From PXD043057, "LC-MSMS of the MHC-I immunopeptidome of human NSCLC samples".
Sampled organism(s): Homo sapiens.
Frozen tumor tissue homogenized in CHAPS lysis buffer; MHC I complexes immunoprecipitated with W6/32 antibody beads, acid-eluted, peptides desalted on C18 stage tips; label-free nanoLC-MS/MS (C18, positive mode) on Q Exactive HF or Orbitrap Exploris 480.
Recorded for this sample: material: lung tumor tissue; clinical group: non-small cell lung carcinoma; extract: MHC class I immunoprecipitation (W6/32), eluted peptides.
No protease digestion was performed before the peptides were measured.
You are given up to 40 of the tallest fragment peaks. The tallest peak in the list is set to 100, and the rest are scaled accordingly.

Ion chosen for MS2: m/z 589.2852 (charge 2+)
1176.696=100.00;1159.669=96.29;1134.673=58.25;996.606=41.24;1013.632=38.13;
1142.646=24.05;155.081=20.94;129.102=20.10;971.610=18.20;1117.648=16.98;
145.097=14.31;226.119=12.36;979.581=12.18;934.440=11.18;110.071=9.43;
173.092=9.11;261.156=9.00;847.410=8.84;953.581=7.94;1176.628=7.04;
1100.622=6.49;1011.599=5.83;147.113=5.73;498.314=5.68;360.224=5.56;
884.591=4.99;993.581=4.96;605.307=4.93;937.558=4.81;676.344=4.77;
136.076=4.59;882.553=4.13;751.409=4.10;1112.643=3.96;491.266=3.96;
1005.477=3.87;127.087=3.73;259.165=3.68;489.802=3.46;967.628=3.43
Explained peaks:
- 147.113: y1+ +K
- 261.156: y2+ +N
- 360.224: y3+ +V
- 491.266: y4+ +M
- 605.307: y5+ +N
- 676.344: y6+ +A
- 847.410: y8+ +GN
- 934.440: y9+ +S
- 1005.477: y10+ +A
- 173.092: b2+ +AT
- 129.102: y1-H2O+
- 155.081: b2-H2O+
- 226.119: b3-H2O+
- 145.097: a2+
Candidate: ATASGNANMVNK
Estimated probability: 99%
Modified residues: none
Molecular formula: C46H80N16O18S
Backbone bonds with an ion: 9 of 11
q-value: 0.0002
Residues the ladder does not order: A1-T2, G5-N6